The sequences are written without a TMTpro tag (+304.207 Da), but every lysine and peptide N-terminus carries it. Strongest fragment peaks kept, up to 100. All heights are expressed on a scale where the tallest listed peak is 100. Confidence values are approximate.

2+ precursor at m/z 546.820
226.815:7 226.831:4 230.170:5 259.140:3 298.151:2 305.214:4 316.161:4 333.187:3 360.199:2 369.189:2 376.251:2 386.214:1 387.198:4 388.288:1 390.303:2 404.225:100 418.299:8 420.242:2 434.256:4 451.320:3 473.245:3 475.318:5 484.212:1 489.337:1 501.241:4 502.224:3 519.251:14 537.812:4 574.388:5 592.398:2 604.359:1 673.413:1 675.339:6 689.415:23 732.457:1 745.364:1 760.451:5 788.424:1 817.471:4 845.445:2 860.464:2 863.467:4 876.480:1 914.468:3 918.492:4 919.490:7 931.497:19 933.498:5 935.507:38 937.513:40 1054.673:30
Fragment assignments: y_2-17 259.140 | tag ion 305.214 | y_3-17 316.161 | y_3 333.187 | y_4-18 386.214 | y_4-17 387.198 | a_1 390.303 | y_4 404.225 | b_1 418.299 | b_2 475.318 | y_5-18 501.241 | y_5-17 502.224 | y_5 519.251 | prec-18^2 537.812 | b_3 574.388 | y_7 675.339 | b_4 689.415 | a_5 732.457 | b_5 760.451 | b_6 817.471
Call: LGVN[+0.9840]AGTR (confident)
Mods: deamidation on N4; Theoretical neutral mass: 1091.6260 Da; Bonds covered: 6 of 7; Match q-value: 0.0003; Precursor neutral mass: 1091.625 Da; Residues the ladder does not order: T7-R8

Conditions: Proteolytic enzyme: trypsin. The data come from Orbitrap Fusion Lumos.